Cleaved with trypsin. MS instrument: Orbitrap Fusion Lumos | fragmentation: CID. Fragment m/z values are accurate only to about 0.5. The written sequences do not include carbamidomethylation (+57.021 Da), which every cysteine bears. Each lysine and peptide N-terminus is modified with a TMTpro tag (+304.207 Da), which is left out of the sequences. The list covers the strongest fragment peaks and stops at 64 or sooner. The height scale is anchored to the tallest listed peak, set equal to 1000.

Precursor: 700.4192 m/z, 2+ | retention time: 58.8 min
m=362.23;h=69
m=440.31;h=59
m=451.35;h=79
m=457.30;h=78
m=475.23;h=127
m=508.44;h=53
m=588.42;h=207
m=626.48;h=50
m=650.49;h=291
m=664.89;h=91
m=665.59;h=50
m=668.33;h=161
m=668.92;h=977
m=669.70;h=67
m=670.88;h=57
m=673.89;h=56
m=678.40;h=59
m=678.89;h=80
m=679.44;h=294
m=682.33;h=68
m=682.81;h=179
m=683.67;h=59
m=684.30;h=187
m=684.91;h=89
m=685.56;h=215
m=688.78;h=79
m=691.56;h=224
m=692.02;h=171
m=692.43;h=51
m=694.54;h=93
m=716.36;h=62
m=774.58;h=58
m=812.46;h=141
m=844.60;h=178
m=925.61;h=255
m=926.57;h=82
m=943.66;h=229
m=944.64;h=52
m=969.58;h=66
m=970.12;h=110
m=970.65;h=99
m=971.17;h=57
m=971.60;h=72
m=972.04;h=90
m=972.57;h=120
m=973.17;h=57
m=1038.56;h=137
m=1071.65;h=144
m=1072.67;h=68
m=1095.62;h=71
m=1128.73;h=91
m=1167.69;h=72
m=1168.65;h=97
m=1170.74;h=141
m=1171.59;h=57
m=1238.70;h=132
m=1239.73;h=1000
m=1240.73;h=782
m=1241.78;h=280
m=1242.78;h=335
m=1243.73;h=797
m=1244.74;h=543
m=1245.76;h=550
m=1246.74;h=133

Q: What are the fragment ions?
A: 925.61 is y8 or b6-H2O; 943.66 is b6; 691.56 is p-H2O++; 588.42 is b3; 684.30 is y6; 844.60 is b5; 1071.65 is b7; 812.46 is y7; 1038.56 is y9; 475.23 is b2; 1128.73 is b8; 362.23 is b1; 1072.67 is b7 isotope; 716.36 is b4; 440.31 is y4-NH3; 944.64 is b6 isotope

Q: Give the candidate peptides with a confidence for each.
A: GLLQQVQGPR
Match confidence: high